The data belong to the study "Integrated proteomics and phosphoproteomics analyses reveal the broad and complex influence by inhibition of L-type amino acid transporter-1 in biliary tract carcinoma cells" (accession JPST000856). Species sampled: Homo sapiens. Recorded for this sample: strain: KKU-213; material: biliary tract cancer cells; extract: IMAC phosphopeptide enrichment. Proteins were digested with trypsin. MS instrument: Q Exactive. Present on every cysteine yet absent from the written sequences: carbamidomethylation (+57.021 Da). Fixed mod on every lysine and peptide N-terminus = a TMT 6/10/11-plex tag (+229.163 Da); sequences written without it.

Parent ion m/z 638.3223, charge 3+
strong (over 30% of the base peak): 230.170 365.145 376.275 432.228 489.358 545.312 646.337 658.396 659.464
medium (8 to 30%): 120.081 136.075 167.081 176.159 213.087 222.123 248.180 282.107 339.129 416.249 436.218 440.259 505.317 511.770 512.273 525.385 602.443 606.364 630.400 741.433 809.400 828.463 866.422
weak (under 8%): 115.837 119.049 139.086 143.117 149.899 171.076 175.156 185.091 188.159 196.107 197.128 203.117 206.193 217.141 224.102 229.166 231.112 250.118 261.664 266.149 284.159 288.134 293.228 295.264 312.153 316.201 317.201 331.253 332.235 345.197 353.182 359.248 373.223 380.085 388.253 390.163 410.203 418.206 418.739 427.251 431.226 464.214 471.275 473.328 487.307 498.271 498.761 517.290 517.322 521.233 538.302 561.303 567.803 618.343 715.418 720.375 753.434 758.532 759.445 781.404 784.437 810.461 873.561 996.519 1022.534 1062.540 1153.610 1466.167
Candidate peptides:
1. WTEYGLT(+79.97)FTEK | 99%
Modified residues: phosphorylation on T7
Precursor mass error: +1.3 ppm
Explained intensity: 29%
Bonds covered: 8 of 10
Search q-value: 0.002
Residues whose order the peaks leave open: T2-E3, L6-T7
Peak annotations:
immonium F: 120.08
immonium Y: 136.08
intact tag: 230.17
y1-NH3: 359.25
y1: 376.28
a1: 388.25
b1: 416.25
y5-H3PO4^2+: 418.74
y2-H2O: 487.31
y2: 505.32
y3: 606.36
a3: 618.34
b3: 646.34
y4: 753.43
a4: 781.40
b4: 809.40
b5: 866.42
b7-H3PO4: 1062.54